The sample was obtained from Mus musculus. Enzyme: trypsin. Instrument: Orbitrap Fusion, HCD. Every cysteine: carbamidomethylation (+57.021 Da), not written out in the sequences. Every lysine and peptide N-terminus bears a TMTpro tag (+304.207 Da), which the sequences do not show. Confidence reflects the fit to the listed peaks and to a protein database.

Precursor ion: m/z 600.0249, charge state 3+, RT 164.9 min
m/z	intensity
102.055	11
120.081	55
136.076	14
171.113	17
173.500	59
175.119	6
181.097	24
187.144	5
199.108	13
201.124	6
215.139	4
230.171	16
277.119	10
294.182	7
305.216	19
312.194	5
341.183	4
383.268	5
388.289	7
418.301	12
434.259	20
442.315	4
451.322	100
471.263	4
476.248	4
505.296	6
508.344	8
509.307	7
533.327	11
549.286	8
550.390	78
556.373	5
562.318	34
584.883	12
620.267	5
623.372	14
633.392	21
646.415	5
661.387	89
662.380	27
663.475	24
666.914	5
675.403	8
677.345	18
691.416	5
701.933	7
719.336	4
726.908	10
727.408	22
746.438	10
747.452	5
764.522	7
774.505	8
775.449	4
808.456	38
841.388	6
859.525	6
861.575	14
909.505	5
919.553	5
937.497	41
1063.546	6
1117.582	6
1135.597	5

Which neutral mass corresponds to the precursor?
1797.053 Da [(m/z − 1.00728) × 3].

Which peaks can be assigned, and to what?
102.055 E immonium, 120.081 F immonium, 171.113 internal-PT-CO, 181.097 internal-PT-H2O, 187.144 internal-TI-CO, 199.108 internal-PT, 215.139 internal-TI, 277.119 internal-FE, 294.182 internal-PTI-H2O, 305.216 cleaved tag, 312.194 internal-PTI, 434.259 b1, 451.322 y1, 505.296 b2, 550.390 y2, 562.318 b3, 633.392 a4, 661.387 b4, 663.475 y3, 764.522 y4, 808.456 b5, 861.575 y5, 909.505 a6, 937.497 b6, 1117.582 b8-H2O, 1135.597 b8

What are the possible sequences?
1. Q[+0.9840]AGVFEPTIVK, probability 99%

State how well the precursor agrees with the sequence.
Theoretical m/z 600.0251; mass error -0.3 ppm.

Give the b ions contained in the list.
b1, b2, b3, b4, b5, b6 and b8.

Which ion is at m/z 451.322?
The ion y1 gives the peak at m/z 451.322; it corresponds to the last residue (K), charge 1+.

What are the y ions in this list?
y1, y2, y3, y4 and y5.